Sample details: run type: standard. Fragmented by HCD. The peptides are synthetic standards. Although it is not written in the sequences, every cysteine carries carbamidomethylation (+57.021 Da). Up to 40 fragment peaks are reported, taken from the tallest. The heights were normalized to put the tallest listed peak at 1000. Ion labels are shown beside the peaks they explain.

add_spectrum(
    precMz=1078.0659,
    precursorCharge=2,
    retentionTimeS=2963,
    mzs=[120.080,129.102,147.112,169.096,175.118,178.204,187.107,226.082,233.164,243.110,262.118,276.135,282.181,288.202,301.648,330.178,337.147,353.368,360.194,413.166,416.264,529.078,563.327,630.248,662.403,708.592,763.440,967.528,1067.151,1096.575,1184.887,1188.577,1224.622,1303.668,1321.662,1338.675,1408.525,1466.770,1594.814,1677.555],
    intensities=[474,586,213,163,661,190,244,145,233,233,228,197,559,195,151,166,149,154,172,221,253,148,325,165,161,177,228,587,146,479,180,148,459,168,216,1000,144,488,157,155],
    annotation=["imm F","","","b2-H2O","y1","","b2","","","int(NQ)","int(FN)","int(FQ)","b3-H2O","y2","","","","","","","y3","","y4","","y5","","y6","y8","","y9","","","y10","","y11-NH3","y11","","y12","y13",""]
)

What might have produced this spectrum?
VSLFNQKNQEGFTVFQIR 0.99

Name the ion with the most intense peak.
m/z 1338.675, ion y11, the last 11 residues (NQEGFTVFQIR), charge 1+.

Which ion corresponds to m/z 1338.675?
For m/z 1338.675, the assignment is y11: the last 11 residues (NQEGFTVFQIR), charge 1+.

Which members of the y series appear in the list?
y1, y2, y3, y4, y5, y6, y8, y9, y10, y11, y12 and y13.